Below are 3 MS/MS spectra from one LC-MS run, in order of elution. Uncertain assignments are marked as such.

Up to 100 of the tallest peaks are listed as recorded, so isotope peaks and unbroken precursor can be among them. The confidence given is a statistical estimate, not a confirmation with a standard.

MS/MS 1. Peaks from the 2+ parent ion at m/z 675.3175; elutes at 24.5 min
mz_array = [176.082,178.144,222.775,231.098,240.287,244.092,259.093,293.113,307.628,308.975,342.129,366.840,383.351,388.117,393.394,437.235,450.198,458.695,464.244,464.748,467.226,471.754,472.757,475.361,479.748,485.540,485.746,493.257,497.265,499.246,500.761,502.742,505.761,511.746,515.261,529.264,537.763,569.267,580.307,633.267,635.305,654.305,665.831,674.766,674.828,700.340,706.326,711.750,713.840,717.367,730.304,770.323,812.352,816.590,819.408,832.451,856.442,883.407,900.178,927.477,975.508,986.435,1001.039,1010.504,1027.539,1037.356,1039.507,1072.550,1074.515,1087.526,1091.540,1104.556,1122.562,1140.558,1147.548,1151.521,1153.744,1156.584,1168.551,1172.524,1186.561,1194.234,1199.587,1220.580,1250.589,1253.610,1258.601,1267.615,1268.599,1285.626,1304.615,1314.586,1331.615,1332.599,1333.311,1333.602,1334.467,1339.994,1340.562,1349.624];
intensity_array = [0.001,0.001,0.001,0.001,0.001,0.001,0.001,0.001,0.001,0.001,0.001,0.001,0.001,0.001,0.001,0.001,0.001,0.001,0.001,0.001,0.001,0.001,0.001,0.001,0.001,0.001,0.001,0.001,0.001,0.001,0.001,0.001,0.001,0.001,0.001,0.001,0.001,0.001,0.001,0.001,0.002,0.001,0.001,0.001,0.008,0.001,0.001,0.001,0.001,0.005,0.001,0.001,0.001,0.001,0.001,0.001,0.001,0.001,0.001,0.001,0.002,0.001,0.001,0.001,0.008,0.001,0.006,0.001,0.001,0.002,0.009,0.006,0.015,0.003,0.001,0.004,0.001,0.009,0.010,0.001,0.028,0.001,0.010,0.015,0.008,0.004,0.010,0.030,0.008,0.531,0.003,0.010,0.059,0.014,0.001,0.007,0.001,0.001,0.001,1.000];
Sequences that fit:
#1 EEM(+15.99)ARHLREY, about even
Ions assigned:
ion	m/z
a2	231.098
b2	259.093
y2-H2O	293.113
b3-CH4SO	342.129
b3-H2O	388.117
y6++	437.235
y3-NH3	450.198
y7-NH3++	464.244
y3	467.226
b8-NH3++	511.746
y8-NH3++	537.763
b5-CH4SO	569.267
y4	580.307
b5	633.267
y5-NH3	700.340
b6-CH4SO	706.326
y5	717.367
b6	770.323
b7-CH4SO	819.408
y6-NH3	856.442
b7	883.407
y7-NH3	927.477
b8-CH4SO	975.508
y8-CH4SO	1027.539
b8	1039.507
y8-NH3	1074.515
y8	1091.540
b9-CH4SO	1104.556
a9	1140.558
b9-NH3	1151.521
y9-CH4SO	1156.584
b9	1168.551
y9	1220.580
prec	1349.624

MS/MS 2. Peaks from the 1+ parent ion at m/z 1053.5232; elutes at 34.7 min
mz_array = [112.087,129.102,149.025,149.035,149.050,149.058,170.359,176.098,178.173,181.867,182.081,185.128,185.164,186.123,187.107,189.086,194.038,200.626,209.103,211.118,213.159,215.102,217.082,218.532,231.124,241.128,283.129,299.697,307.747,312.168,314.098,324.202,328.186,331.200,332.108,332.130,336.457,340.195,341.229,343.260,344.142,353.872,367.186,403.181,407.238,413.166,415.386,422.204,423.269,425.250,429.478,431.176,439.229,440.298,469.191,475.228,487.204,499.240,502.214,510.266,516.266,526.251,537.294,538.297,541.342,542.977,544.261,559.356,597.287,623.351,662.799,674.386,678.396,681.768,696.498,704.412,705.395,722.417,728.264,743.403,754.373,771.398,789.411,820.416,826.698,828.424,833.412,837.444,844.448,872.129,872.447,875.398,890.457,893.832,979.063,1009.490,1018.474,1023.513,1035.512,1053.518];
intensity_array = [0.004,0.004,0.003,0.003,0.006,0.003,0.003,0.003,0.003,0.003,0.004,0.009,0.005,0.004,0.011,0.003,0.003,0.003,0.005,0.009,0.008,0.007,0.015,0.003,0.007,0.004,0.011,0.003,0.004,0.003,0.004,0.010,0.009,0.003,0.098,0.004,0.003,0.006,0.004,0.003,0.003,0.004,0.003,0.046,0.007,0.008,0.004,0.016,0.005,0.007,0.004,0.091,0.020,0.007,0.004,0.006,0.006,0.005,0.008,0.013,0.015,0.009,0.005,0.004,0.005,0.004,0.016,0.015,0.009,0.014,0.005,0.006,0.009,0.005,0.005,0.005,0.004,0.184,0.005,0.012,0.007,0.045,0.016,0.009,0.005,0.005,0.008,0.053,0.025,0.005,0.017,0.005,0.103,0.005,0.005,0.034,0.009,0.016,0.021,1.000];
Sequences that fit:
#1 SEDVIARTY, almost certain
Explained intensity: 79%; From protein: E3 ubiquitin-protein ligase UBR2 (UBR2, Q8IWV8); Protein's organism: Homo sapiens
Ions assigned:
ion	m/z
Imm-R-NH3	112.087
y1	182.081
internal IA	185.128
internal VI-CO	185.164
internal DV-CO	187.107
a2	189.086
internal VI	213.159
internal DV	215.102
b2	217.082
y2	283.129
internal DVI	328.186
b3	332.108
internal IAR	341.229
internal EDV	344.142
a4	403.181
b4-H2O	413.166
b4	431.176
y3	439.229
internal VIAR	440.298
y4	510.266
a5	516.266
b5-H2O	526.251
b5	544.261
b6-H2O	597.287
y5	623.351
y6-H2O	704.412
y6-NH3	705.395
y6	722.417
a7	743.403
b7-NH3	754.373
b7	771.398
y7-NH3	820.416
y7	837.444
a8	844.448
b8	872.447
prec-H2O	1035.512
prec	1053.518

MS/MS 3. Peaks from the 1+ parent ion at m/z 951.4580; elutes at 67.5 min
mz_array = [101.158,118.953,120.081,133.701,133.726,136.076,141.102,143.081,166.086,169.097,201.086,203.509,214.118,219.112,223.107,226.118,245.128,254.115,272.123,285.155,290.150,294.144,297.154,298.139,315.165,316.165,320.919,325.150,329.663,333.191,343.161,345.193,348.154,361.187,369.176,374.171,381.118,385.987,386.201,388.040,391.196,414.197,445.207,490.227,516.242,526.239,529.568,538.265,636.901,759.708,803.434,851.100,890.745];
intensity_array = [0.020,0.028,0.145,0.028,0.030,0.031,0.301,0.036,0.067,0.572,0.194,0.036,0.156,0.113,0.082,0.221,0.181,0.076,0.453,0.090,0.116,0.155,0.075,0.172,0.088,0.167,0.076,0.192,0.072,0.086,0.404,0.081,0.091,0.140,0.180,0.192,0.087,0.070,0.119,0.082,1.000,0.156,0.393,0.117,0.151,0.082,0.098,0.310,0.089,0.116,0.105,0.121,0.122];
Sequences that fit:
#1 AEAAAFPAGF, almost certain
Explained intensity: 48%; From protein: Brain-enriched guanylate kinase-associated protein (BEGAIN, Q9BUH8); Protein's organism: Homo sapiens
Ions assigned:
ion	m/z
Imm-F	120.081
y1	166.086
b2	201.086
internal AAA	214.118
y2	223.107
internal PAG	226.118
b3	272.123
internal AAF	290.150
y3	294.144
a4	315.165
internal AFP	316.165
b4	343.161
internal AAAF	361.187
a5	386.201
y4	391.196
b5	414.197
y5	538.265

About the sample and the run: Sampled organism(s): Homo sapiens. Conditions of this sample: strain: C8166; material: T cell line cells; treatment: HIV-1 IIIB infection; extract: HLA class I-bound peptides (W6/32 immunoprecipitation). Digestion enzyme: none used. Instrument used: Orbitrap Fusion Lumos.